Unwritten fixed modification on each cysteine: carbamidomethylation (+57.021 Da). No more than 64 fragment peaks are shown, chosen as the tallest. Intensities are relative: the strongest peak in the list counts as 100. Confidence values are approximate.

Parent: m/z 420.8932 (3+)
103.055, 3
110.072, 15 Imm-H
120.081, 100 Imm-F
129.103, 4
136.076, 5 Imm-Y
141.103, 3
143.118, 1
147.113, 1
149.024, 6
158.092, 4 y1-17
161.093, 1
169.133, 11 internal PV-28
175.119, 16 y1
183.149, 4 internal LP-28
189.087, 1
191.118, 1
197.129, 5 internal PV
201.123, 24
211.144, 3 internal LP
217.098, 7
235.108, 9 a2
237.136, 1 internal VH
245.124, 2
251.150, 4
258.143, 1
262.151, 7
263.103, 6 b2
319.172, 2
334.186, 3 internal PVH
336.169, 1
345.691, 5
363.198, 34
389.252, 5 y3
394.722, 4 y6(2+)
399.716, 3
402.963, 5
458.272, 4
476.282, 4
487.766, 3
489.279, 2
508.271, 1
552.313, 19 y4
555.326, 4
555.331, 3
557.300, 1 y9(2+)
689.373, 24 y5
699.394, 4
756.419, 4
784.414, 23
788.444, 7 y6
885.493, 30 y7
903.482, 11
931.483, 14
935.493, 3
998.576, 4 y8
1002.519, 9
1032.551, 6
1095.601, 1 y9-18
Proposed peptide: FDLPVHYTLR
Match probability: 0.90
Modified residues: none
Elemental formula: C60H89N15O15
Protein match: DNA replication licensing factor MCM2 (BJF96_g1499, A0A2J8FKY2)
Protein positions: 301-310
Species: Verticillium dahliae
Precursor neutral mass: 1259.658 Da
Peptide ends: one end was not made by the enzyme

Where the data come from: Species sampled: Verticillium dahliae JR2. Recorded for this sample: strain: JR2; material: mycelium; medium: simulated xylem medium; time: 2 days; extract: GFP pull-down eluate. Protease used: trypsin. For these measurements the instrument was Q Exactive HF. Fragment m/z values are singly charged equivalents where a charge could be assigned, and as recorded otherwise.